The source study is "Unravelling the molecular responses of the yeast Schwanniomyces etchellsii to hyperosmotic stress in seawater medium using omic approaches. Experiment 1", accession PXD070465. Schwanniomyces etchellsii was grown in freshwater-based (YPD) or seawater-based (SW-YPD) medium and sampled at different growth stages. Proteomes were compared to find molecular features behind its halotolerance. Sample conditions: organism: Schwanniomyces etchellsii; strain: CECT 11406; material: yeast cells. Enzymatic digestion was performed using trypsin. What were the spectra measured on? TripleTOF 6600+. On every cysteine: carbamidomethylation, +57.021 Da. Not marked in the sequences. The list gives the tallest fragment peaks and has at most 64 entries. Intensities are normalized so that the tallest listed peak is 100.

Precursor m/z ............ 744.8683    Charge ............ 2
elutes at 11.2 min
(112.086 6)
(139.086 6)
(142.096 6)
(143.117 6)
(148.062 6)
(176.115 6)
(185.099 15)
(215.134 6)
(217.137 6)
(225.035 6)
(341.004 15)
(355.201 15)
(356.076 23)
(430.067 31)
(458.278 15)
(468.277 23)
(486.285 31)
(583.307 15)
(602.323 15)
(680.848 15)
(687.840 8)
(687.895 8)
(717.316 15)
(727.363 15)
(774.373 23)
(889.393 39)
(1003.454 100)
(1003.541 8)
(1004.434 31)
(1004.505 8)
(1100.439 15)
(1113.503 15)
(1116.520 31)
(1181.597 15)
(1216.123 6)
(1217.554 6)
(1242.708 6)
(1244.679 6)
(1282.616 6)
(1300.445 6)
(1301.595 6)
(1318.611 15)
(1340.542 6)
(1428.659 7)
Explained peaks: y4 at 458.278, y6 at 602.323, y8 at 774.373, y9 at 889.393, y10 at 1003.454, y11 at 1116.520, y13 at 1318.611, b5 at 486.285, b13 at 1217.554, y13-NH3 at 1301.595, b4-H2O at 355.201, b5-H2O at 468.277, b6-NH3 at 583.307, b12-NH3 at 1113.503, a2 at 143.117, imm. R-NH3 at 112.086
Proposed peptide: AVTTLNDGDGSVSPR
Probability: 0.99
Other possibilities: none
Elemental formula: C60H101N19O25
Calculated monoisotopic mass: 1487.7216 Da
Intensity explained: 54%
Bonds covered: 8 of 14
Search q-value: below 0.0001
Residues the ladder does not order: A1-V2, G8-D9, G10-S11, V12-S13, P14-R15